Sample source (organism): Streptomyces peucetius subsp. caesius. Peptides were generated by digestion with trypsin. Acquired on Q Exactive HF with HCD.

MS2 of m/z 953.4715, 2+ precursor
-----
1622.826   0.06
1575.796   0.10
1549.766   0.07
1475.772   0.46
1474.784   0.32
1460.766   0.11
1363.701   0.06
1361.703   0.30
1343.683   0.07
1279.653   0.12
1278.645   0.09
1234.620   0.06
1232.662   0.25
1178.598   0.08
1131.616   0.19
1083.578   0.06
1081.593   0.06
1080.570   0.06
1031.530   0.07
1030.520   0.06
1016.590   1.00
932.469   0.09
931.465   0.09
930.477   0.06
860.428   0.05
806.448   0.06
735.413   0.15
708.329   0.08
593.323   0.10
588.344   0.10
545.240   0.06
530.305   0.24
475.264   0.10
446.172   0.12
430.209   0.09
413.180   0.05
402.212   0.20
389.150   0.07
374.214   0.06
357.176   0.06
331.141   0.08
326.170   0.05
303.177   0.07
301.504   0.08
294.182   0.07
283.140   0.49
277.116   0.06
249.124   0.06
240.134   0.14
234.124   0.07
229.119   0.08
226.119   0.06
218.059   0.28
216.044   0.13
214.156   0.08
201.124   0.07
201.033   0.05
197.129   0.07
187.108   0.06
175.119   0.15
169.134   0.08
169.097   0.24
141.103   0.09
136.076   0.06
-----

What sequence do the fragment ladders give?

Since the precursor at m/z 953.4715 has charge 2+, its neutral mass is 1904.928 Da.

y fragments, read from the C-terminus, starting with one water and one proton (19.018):
y1 175.119: +156.101 = R
y(n) 303.177: +128.058 = a gap consistent with Q, or A + G
y(n) 374.214: +71.037 = A
y(n) 475.264: +101.050 = T
y(n) 588.344: +113.080 = L/I
y(n) 735.413: +147.069 = F
y(n) 806.448: +71.035 = A
y(n) 1016.590: +210.142 = a gap consistent with L/I + P
y(n) 1131.616: +115.026 = D
y(n) 1232.662: +101.046 = T
y(n) 1361.703: +129.041 = E
y(n) 1460.766: +99.063 = V
y(n) 1575.796: +115.030 = D
Delta (MH+ - last y): 330.14 = a gap that this step does not resolve

We read the b series from the N-terminus, starting from a proton (1.007):
b2 218.059: +217.052 = a gap consistent with C(+57.02) + G
b3 331.141: +113.082 = L/I
b4 446.172: +115.031 = D
b5 545.240: +99.068 = V

Sequence with mass gaps: <gap 217.052>LDVETD<gap 210.142>AFLTA<gap 128.058>R. Each L may be isoleucine.

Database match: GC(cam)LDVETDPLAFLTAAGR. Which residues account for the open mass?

217.052 = GC(cam) (calculated 217.052)
210.142 = PL (calculated 210.137)
128.058 = AG (calculated 128.059)
Whole peptide: calculated 1904.930 Da, measured 1904.928.

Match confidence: almost certain, 99%
Matched peaks:
1016.590,y(10)
1361.703,y(13)
218.059,b(2)
1232.662,y(12)
1131.616,y(11)
735.413,y(7)
175.119,y(1)
446.172,b(4)
1460.766,y(14)
588.344,y(6)
475.264,y(5)
1575.796,y(15)
331.141,b(3)
389.150,int. C(cam)LD
303.177,y(3)
1343.683,y(13)-H2O
545.240,b(5)
806.448,y(8)
374.214,y(4)
326.170,int. DPL